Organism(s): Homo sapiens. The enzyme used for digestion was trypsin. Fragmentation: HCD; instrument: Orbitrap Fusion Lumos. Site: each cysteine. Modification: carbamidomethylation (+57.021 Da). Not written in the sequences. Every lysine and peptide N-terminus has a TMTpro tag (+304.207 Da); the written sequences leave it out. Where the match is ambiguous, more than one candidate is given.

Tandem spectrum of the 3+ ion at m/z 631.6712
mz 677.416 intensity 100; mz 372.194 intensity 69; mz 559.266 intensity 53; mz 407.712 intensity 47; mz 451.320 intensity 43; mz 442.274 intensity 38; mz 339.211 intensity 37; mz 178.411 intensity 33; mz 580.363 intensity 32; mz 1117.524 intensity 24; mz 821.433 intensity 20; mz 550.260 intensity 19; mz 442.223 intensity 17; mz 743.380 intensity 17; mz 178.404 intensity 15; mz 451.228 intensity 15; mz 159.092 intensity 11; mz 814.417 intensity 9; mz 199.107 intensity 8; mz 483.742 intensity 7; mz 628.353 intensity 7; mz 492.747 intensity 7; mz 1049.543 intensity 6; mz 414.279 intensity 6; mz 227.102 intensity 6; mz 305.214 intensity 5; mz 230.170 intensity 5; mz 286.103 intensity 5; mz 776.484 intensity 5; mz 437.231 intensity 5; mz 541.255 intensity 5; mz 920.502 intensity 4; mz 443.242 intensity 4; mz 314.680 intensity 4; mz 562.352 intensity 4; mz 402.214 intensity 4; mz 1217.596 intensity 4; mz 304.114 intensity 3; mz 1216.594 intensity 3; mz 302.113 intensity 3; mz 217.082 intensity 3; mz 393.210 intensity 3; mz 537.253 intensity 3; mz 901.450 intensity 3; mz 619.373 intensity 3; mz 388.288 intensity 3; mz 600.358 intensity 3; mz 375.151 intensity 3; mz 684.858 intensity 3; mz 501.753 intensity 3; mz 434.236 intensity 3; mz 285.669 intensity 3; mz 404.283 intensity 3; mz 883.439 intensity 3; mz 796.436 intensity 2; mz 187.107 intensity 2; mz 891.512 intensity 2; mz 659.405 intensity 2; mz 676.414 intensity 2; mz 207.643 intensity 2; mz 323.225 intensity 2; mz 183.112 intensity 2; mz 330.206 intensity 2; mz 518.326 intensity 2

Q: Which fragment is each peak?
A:
451.320,y1
580.363,y2
677.416,y3
339.211,y3++
776.484,y4
891.512,y5
442.274,b1
628.353,b2
314.680,b2++
743.380,b3
372.194,b3++
814.417,b4
407.712,b4++
901.450,b5
451.228,b5++
501.753,b6++
1117.524,b7
559.266,b7++
1216.594,b8
562.352,y2-H2O
659.405,y3-H2O
330.206,y3-H2O++
883.439,b5-H2O
442.223,b5-H2O++
492.747,b6-H2O++
550.260,b7-H2O++
414.279,a1
600.358,a2
199.107,int PE-CO
217.082,int TD
227.102,int PE
286.103,int STD-H2O
302.113,int WD
304.114,int STD
375.151,int DAST
159.092,imm(W)
305.214,whole tag
1217.596,b8 isotope

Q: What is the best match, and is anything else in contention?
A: HWDASTDVPEK (very strong)

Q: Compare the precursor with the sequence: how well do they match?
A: The calculated m/z is 631.6715, so the error is -0.4 ppm.